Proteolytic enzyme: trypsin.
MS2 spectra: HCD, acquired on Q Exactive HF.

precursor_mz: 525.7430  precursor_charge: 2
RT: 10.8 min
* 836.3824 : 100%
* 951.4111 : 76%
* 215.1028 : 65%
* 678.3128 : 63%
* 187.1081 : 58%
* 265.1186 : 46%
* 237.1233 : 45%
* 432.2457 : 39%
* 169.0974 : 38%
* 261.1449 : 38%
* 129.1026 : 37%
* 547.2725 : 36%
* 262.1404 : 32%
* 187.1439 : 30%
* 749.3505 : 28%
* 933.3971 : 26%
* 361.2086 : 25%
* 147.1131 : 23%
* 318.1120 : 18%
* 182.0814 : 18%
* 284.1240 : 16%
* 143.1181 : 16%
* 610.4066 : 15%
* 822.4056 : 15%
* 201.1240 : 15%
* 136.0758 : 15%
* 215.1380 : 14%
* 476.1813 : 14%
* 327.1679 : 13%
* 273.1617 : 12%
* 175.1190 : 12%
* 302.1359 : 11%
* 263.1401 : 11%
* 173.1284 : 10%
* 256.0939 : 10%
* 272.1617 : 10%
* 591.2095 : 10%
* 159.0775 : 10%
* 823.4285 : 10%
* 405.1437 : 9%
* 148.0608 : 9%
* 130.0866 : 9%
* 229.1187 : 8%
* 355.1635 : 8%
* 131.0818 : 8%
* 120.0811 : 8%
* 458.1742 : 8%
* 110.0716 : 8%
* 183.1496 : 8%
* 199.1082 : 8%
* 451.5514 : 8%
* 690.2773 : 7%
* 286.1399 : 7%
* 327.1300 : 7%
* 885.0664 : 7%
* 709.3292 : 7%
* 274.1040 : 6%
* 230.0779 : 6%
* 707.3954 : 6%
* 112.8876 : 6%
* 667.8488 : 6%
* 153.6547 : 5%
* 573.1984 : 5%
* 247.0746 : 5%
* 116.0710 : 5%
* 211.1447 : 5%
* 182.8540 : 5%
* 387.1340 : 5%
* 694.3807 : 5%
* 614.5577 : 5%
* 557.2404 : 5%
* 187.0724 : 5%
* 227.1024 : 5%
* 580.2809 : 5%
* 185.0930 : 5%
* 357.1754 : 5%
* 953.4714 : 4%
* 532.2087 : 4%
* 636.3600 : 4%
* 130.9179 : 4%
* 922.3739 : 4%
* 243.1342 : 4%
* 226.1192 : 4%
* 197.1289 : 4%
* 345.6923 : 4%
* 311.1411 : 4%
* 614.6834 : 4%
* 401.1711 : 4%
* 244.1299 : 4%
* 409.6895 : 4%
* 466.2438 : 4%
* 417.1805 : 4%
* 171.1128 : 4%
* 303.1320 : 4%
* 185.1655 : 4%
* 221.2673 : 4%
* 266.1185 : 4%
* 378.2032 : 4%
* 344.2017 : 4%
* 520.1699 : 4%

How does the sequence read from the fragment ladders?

At charge 2+, a precursor m/z of 525.7430 gives a neutral mass of 1049.471 Da.

With water plus a proton (19.018) as the starting point, the y ladder from the C-terminus reads:
y1 147.1131: +128.0953 = K
y2 262.1404: +115.0273 = D
y3 361.2086: +99.0682 = V
y4 432.2457: +71.0371 = A
y5 547.2725: +115.0268 = D
y6 678.3128: +131.0403 = M
y7 749.3505: +71.0377 = A
y8 836.3824: +87.0319 = S
y9 951.4111: +115.0287 = D
Gap between the last y ion and the whole peptide (MH+): 99.07 = V

b-ion ladder, read starting at the N-terminus, from a single proton (1.007):
b2 215.1028: +214.0955 = maybe D + V; order not shown
b3 302.1359: +87.0331 = S
b? 690.2773: +388.1414 = an unassigned stretch
Beyond the last b ion, up to the whole peptide (MH+, less water): 342.19 = maybe R + W; order not shown

So the match is VDSAMDAVDK, and its mass works out to 1049.470 Da.

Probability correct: 0.99
Marked peaks: 129.1026 (y1-H2O); 130.0866 (y1-NH3); 131.0818 (internal SA-CO); 143.1181 (internal AV-CO); 147.1131 (y1); 159.0775 (internal SA); 171.1128 (internal AV); 187.0724 (internal DA); 187.1081 (a2); 215.1028 (b2); 244.1299 (y2-H2O); 247.0746 (internal MD); 256.0939 (internal DSA-H2O); 262.1404 (y2); 274.1040 (internal DSA); 284.1240 (b3-H2O); 286.1399 (internal DAV); 302.1359 (b3); 318.1120 (internal AMD); 355.1635 (b4-H2O); 361.2086 (y3); 405.1437 (internal DSAM); 409.6895 (y8-H2O++); 417.1805 (internal MDAV); 432.2457 (y4); 547.2725 (y5); 678.3128 (y6); 690.2773 (b7); 749.3505 (y7); 836.3824 (y8); 933.3971 (y9-H2O); 951.4111 (y9)